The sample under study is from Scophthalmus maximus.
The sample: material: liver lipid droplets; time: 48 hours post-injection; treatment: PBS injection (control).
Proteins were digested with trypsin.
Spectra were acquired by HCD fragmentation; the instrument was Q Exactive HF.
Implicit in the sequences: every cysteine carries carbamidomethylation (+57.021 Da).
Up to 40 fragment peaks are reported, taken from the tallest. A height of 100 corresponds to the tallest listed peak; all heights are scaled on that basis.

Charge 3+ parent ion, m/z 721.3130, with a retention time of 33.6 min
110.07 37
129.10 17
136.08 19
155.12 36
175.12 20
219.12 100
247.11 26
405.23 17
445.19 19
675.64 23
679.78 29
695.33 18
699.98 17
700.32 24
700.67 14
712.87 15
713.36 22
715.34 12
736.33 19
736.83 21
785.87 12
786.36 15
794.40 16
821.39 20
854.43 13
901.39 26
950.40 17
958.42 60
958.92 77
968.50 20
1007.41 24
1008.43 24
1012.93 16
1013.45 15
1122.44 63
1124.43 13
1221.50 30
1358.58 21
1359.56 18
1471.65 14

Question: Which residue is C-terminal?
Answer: Arginine (R).

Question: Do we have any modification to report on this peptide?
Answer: Yes, oxidation on M1 and deamidation on N10.

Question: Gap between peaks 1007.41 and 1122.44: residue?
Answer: Gap 115.03: asparagine (N) with deamidation, residue mass 115.03.

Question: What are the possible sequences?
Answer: M(ox)VNCAVIHVN(deam)GDDAEDVMR, probability 99%

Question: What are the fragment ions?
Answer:
110.07 → H immonium
175.12 → y1
219.12 → a2
247.11 → b2
405.23 → y3
445.19 → internal VNCA
679.78 → y12^2
699.98 → parent-CH4SO^3
700.32 → parent-CH4SO^3+i
736.33 → y13^2
736.83 → y13^2+i
785.87 → y14^2
786.36 → b7-H2O
821.39 → y15^2
901.39 → y16^2
950.40 → y8
958.42 → y17^2
958.92 → y17^2+i
1007.41 → y9
1122.44 → y10
1221.50 → y11
1358.58 → y12
1471.65 → y13

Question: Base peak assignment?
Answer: m/z 219.12, ion a2, the first 2 residues (MV), charge 1+, minus CO.

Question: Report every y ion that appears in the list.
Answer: y1, y3, y8, y9, y10, y11, y12, y13, y14, y15, y16 and y17.